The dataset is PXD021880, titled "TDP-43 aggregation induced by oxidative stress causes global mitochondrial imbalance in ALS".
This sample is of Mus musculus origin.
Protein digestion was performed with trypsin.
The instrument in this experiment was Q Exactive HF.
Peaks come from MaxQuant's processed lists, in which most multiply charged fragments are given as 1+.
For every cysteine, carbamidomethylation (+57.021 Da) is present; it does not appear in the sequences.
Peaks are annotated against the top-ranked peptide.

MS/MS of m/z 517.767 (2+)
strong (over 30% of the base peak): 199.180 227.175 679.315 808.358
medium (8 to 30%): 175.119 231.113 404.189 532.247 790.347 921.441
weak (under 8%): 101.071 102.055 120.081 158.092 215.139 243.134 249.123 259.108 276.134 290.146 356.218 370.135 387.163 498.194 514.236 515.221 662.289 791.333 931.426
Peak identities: {"175.119": "y1", "290.146": "y2", "404.189": "y3", "532.247": "y4", "679.315": "y5", "808.358": "y6", "921.441": "y7", "227.175": "b2", "356.218": "b3", "158.092": "y1-NH3", "387.163": "y3-NH3", "514.236": "y4-H2O", "515.221": "y4-NH3", "662.289": "y5-NH3", "790.347": "y6-H2O", "791.333": "y6-NH3", "199.180": "a2", "215.139": "int LE-CO", "243.134": "int LE", "276.134": "int FQ", "101.071": "imm. Q", "102.055": "imm. E", "120.081": "imm. F"}
Peptide matches:
1) LLEFQNDR 0.99
Chemical formula: C45H71N13O15 | Intensity explained: 96% | Bonds covered: 7 of 7 | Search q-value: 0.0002 | Observed mass: 1033.519 Da | Residues the ladder does not order: none